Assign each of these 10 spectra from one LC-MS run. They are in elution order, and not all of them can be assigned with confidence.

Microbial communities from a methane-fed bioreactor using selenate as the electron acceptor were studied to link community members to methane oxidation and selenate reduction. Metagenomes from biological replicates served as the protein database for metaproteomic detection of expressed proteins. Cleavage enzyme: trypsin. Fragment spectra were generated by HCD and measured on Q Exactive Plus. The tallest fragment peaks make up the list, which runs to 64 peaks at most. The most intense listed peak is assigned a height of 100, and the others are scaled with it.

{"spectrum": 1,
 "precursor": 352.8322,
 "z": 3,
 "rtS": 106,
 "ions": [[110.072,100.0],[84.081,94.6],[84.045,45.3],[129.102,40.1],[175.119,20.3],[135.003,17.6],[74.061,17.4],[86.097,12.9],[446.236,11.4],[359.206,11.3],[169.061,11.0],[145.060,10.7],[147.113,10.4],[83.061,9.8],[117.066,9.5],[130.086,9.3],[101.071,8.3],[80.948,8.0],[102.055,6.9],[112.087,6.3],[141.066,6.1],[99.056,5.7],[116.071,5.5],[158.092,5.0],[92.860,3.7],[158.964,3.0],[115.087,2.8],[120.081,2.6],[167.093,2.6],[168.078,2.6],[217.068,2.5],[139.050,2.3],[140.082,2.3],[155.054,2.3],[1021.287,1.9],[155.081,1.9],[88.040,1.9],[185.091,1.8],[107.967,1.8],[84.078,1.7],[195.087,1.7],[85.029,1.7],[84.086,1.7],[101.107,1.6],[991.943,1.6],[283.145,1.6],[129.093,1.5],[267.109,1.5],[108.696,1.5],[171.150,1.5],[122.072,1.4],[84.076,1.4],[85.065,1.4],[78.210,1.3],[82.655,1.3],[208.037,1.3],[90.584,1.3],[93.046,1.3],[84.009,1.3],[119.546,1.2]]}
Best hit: no reliable match

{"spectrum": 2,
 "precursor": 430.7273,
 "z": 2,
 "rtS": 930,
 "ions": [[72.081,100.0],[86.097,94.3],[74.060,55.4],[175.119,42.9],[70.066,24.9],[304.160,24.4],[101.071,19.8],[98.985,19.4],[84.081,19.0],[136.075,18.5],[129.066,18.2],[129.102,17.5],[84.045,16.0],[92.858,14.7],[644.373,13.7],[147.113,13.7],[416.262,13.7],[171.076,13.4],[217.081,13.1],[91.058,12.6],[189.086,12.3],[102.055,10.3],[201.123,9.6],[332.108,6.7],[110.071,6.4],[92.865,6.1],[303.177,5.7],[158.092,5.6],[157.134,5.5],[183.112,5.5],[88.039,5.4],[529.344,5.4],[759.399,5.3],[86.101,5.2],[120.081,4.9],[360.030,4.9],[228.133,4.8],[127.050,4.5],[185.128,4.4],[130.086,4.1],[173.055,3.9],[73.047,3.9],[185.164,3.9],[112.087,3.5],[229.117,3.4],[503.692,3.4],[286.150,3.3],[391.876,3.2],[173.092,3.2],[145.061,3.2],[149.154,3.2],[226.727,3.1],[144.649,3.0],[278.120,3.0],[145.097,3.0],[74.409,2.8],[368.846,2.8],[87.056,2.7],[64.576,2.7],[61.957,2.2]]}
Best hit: SEDLIQR, probability 75%
Fragment matches:
mz,ion
175.119,y1
303.177,y2
416.262,y3
529.344,y4
644.373,y5
217.081,b2
332.108,b3
158.092,y1-NH3
286.150,y2-NH3
189.086,a2
84.045,immonium E-H2O
86.097,immonium L/I
88.039,immonium D
101.071,immonium Q
102.055,immonium E
112.087,immonium R-NH3

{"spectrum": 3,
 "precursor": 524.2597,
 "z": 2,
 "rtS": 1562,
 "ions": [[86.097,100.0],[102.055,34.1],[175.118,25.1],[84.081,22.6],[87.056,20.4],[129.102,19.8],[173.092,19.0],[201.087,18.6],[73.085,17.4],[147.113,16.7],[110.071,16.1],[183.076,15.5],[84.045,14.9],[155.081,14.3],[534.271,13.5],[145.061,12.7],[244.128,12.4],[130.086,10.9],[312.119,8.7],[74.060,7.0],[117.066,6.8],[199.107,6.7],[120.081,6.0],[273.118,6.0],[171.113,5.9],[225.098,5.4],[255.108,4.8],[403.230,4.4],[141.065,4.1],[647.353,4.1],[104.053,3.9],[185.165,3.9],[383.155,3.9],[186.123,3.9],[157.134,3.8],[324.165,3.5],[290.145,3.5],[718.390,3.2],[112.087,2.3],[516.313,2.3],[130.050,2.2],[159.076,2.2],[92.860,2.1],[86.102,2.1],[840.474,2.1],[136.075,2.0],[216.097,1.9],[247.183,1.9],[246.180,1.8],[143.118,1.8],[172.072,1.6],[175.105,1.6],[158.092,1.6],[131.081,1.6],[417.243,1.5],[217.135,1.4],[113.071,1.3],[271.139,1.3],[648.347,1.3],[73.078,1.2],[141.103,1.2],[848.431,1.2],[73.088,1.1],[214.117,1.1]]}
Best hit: EAEAIMLDR, probability 99%
Modified residues: none | Chemical formula: C43H74N12O16S
Fragment matches:
mz,ion
175.118,y1
290.145,y2
403.230,y3
534.271,y4
647.353,y5
718.390,y6
201.087,b2
158.092,y1-NH3
273.118,y2-NH3
183.076,b2-H2O
312.119,b3-H2O
383.155,b4-H2O
102.055,a1
173.092,a2
84.045,immonium E-H2O
86.097,immonium L/I
104.053,immonium M
112.087,immonium R-NH3

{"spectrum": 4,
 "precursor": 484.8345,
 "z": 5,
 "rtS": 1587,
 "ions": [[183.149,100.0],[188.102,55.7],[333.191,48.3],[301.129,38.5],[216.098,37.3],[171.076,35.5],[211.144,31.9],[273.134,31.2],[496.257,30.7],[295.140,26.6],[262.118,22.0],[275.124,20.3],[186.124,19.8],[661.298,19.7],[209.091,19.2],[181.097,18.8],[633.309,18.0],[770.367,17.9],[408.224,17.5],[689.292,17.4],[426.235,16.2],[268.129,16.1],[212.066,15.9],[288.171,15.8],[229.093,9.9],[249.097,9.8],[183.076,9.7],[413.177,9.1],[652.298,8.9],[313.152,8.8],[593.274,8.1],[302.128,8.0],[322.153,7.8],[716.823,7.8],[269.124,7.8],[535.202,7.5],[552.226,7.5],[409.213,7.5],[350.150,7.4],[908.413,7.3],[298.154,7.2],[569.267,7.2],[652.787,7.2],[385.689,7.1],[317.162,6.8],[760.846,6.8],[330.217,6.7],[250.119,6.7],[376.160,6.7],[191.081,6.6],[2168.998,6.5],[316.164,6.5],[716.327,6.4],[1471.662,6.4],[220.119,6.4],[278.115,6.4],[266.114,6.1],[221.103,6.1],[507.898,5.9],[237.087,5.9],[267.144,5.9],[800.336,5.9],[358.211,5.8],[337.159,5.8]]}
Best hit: NTPIFNNVAQHYNHHHYWK, probability 99%
Modified residues: none | Chemical formula: C112H150N34O28 | Protein match: Superoxide dismutase (sodF, A0A9W6GV72)
Fragment matches:
mz,ion
333.191,y2
496.257,y3
633.309,y4
317.162,y4²⁺
770.367,y5
385.689,y5²⁺
661.298,y9²⁺
760.846,y11²⁺
216.098,b2
313.152,b3
426.235,b4
316.164,y2-NH3
652.787,y9-NH3²⁺
716.823,y10-NH3²⁺
295.140,b3-H2O
408.224,b4-H2O
409.213,b4-NH3
188.102,a2
337.159,int AQH
358.211,int PIF
376.160,int FNN

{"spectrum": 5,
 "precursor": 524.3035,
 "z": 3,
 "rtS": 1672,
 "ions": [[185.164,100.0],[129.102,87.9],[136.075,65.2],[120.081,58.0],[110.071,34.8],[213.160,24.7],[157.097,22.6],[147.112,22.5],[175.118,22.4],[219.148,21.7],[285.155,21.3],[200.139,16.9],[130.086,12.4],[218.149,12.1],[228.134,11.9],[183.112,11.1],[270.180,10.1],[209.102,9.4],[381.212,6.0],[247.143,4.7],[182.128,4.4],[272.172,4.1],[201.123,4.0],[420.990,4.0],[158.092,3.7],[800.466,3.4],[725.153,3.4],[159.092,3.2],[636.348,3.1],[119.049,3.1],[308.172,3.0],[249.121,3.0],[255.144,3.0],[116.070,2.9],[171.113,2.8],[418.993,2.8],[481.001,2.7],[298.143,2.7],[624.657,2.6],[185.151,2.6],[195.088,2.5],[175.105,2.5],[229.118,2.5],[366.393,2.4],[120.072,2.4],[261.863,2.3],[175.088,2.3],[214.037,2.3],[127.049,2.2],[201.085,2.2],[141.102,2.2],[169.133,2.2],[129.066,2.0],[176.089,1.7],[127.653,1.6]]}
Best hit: not identified

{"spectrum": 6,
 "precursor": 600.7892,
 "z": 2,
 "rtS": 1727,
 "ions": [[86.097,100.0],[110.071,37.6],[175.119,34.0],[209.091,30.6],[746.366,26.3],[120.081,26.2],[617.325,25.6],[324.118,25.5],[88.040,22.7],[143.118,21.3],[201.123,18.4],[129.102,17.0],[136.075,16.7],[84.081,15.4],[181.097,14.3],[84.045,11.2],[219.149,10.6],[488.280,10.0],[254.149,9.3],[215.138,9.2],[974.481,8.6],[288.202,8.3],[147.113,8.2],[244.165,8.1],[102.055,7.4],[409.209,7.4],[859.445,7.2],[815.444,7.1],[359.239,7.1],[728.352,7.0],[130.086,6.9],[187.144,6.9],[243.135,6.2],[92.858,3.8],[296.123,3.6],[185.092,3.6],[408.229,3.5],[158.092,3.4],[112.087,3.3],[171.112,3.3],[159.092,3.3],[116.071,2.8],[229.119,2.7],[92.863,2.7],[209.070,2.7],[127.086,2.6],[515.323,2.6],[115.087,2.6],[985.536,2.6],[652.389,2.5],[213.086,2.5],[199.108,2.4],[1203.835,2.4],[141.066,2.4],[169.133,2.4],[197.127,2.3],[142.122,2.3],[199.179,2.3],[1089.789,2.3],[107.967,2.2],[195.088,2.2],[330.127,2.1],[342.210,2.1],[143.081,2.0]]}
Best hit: EPDLEEEALR, probability 99%
Modified residues: none | Chemical formula: C50H81N13O21
Fragment matches:
mz,ion
175.119,y1
288.202,y2
359.239,y3
488.280,y4
617.325,y5
746.366,y6
859.445,y7
974.481,y8
158.092,y1-NH3
342.210,y3-NH3
728.352,y6-H2O
209.091,b2-H2O
324.118,b3-H2O
102.055,a1
199.108,a2
185.092,int PD-CO
201.123,int DL-CO
213.086,int PD
215.138,int LE-CO
229.119,int DL
243.135,int LE
330.127,int EEA
84.045,immonium E-H2O
86.097,immonium L/I
88.040,immonium D
112.087,immonium R-NH3

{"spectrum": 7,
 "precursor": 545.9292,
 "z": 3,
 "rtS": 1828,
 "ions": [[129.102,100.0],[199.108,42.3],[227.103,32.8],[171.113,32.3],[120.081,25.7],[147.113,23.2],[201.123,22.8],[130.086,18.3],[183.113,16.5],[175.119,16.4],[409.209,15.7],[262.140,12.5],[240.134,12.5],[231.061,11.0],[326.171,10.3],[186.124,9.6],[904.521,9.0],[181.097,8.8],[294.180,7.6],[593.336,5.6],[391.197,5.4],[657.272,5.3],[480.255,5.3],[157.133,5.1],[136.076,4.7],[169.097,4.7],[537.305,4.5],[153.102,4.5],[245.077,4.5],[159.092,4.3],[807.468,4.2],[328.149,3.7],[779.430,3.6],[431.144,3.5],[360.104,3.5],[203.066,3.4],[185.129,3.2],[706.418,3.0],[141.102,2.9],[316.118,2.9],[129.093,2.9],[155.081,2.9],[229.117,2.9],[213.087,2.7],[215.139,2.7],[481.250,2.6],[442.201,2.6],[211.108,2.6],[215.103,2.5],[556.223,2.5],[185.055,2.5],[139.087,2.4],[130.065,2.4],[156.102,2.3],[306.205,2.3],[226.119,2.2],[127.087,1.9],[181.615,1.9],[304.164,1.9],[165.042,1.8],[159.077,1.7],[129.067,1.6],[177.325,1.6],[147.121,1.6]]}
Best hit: TPEVDDEALEKFDK, probability 95%
Modified residues: none | Chemical formula: C71H110N16O28 | Protein match: Beta-lactoglobulin (LGB, P02754)
Fragment matches:
mz,ion
147.113,y1
262.140,y2
409.209,y3
537.305,y4
779.430,y6
199.108,b2
328.149,b3
657.272,b6
129.102,y1-H2O
130.086,y1-NH3
391.197,y3-H2O
481.250,y8-H2O²⁺
181.097,b2-H2O
171.113,a2
326.171,int PEV
360.104,int DDE
431.144,int DDEA
556.223,int PEVDD
120.081,immonium F

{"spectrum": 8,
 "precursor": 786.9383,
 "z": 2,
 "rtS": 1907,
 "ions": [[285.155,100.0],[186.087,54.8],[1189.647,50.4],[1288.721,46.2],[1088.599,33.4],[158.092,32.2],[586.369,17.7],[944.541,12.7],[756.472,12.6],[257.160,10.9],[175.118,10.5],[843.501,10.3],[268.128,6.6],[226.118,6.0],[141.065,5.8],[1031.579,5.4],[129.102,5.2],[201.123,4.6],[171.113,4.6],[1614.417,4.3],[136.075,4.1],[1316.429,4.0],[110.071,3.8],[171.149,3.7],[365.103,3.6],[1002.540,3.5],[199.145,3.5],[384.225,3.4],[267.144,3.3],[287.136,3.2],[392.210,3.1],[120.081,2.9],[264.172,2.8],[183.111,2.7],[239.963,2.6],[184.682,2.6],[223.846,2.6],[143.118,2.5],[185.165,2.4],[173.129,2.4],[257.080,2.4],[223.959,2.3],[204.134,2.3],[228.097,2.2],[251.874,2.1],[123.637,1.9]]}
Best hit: no reliable match

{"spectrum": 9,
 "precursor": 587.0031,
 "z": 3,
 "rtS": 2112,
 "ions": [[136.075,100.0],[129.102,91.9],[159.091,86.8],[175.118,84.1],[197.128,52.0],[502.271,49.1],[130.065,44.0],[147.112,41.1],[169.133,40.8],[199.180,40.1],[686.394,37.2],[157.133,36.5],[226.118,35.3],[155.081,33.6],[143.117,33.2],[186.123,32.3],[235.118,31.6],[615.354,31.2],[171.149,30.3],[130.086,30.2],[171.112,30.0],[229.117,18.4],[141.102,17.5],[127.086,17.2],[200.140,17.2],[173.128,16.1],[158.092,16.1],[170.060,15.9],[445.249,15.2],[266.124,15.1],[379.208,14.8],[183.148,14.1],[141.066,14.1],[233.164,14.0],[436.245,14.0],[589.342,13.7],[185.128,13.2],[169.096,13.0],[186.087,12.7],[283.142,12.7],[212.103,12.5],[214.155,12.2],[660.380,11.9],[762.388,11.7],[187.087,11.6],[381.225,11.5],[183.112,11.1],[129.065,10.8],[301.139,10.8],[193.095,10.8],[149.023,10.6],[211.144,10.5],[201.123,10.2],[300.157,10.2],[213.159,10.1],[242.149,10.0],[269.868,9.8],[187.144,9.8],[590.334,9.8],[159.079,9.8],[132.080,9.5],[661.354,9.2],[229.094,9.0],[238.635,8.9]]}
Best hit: unassigned

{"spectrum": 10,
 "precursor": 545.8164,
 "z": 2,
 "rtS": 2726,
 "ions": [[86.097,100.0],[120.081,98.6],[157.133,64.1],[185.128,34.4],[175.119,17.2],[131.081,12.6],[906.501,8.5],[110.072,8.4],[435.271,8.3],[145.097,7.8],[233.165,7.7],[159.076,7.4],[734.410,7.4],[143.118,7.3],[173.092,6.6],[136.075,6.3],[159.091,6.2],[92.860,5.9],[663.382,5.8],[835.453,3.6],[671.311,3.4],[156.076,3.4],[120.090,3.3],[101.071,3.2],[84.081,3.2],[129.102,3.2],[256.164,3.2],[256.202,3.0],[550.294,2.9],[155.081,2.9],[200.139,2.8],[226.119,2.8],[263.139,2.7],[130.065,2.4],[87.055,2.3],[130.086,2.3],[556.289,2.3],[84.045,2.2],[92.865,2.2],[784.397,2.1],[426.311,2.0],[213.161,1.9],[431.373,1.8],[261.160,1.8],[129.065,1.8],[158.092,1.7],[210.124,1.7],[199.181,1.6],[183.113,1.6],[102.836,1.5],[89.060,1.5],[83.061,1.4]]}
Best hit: ALATALDFIR, probability 90%
Modified residues: none | Chemical formula: C50H83N13O14 | Protein match: Enoyl-CoA hydratase (fadB_1, A0A9W6GX55)
Fragment matches:
mz,ion
175.119,y1
435.271,y3
550.294,y4
663.382,y5
734.410,y6
835.453,y7
906.501,y8
185.128,b2
256.164,b3
158.092,y1-NH3
157.133,a2
145.097,int AT-CO
155.081,int AT-H2O
173.092,int AT
233.165,int FI-CO
261.160,int FI
86.097,immonium L/I
120.081,immonium F